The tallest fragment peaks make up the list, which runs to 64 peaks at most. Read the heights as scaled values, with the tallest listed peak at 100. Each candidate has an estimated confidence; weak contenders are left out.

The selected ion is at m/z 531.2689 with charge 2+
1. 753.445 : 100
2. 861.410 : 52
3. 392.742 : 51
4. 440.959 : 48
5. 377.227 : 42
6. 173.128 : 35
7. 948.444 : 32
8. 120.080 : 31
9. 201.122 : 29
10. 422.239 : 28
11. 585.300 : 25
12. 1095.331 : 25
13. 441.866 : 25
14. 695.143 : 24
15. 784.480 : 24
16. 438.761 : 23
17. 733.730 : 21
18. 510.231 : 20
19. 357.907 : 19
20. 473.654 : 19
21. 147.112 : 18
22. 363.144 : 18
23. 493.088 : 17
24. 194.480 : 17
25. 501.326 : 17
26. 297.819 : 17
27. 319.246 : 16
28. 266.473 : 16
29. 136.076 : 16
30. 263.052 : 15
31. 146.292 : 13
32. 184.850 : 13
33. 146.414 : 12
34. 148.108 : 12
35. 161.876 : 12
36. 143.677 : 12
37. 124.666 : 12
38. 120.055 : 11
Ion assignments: 147.112 -> y1, 422.239 -> y3, 585.300 -> y4, 861.410 -> y6, 948.444 -> y7, 201.122 -> b2, 173.128 -> a2, 120.080 -> F immonium, 136.076 -> Y immonium
Rank 1: LSFEYFQK
ID confidence: 0.98
Modified residues: none | Formula: C52H72N10O14 | Calculated mass: 1060.5229 Da | Error: +0.3 ppm | Intensity explained: 28% | Backbone bonds with an ion: 5 of 7 | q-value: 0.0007 | Measured neutral mass: 1060.523 Da

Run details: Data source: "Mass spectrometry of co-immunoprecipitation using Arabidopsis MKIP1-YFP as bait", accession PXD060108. Derived from Arabidopsis thaliana. Experimental condition: strain: Col-0; extract: anti-YFP co-immunoprecipitate. The peptides come from proteins digested with trypsin. Tandem mass spectra were obtained on Q Exactive. Multiply charged fragments may be listed at their singly charged m/z, since the data were charge-deconvoluted.